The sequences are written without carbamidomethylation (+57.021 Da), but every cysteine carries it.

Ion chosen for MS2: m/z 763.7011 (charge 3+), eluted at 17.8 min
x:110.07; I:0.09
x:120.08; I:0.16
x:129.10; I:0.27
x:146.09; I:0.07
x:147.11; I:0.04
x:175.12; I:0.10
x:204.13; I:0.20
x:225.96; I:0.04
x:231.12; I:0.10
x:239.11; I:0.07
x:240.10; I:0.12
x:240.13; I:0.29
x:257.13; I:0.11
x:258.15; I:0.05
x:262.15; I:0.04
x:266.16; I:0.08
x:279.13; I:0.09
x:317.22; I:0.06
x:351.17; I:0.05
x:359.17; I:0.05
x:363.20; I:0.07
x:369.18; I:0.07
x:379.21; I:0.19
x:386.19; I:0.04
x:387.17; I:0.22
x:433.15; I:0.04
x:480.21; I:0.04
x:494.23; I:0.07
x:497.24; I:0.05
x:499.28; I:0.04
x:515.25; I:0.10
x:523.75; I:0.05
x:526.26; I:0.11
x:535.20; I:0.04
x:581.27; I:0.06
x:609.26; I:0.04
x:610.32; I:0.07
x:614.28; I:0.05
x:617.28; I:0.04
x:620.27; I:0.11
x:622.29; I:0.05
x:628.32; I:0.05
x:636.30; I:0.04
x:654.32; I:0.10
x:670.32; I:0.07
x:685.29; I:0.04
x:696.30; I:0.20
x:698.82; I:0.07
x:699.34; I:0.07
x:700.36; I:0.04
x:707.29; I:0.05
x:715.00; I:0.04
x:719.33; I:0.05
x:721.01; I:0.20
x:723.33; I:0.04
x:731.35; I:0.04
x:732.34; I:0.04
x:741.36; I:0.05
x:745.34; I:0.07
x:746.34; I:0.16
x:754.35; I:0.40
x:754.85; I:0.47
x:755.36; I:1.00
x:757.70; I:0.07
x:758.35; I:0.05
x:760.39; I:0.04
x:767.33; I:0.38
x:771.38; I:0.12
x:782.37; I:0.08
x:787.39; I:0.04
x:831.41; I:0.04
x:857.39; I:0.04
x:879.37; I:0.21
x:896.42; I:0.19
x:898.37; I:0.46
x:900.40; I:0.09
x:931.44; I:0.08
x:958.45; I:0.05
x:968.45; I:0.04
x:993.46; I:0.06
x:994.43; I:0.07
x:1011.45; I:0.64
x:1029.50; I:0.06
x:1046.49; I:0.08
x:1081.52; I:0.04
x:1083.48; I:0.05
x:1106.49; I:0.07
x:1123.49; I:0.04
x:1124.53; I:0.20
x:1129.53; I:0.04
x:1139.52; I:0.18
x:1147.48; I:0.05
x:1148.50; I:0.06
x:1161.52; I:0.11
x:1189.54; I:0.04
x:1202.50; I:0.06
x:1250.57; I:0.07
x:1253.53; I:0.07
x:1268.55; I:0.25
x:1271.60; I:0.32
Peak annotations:
m/z 175.12: y1 +R
m/z 670.32: y6
m/z 771.38: y7 +T
m/z 386.19: y7²⁺
m/z 1046.49: y9 +FQ
m/z 523.75: y9²⁺
m/z 1161.52: y10 +D
m/z 581.27: y10²⁺
m/z 787.39: y14²⁺
m/z 721.01: y19³⁺
m/z 266.16: b2 +KH
m/z 958.45: b8
m/z 1029.50: b9 +A
m/z 515.25: b9²⁺
m/z 622.29: b11²⁺ +VD
m/z 754.35: y7-NH3
m/z 757.70: parent-H2O³⁺
m/z 110.07: Imm-H
m/z 120.08: Imm-F
Proposed sequence: KHYSAELEAVDFQTSHEAAR
How sure: probable
Chemical formula: C99H149N29O34; Explained intensity: 17%; Measured neutral mass: 2288.081 Da; Order not shown by the fragments: Y3-E6, L7-E8, F12-Q13, S15-A19
Likely also present: EKEQLMASDDFGR, charge 2, m/z 763.35; its peaks: b2 258.15, y3 379.21, y4 494.23, y5 609.26, y6 696.30, y7 767.33, y8 898.37, y9 1011.45, y10 1139.52, y11 1268.55

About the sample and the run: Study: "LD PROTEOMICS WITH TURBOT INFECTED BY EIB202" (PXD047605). Sample organism: Scophthalmus maximus. Experimental condition: material: liver lipid droplets; time: 48 hours post-injection; treatment: PBS injection (control). Protein cleavage by trypsin. MS/MS on Q Exactive HF, fragmentation by HCD.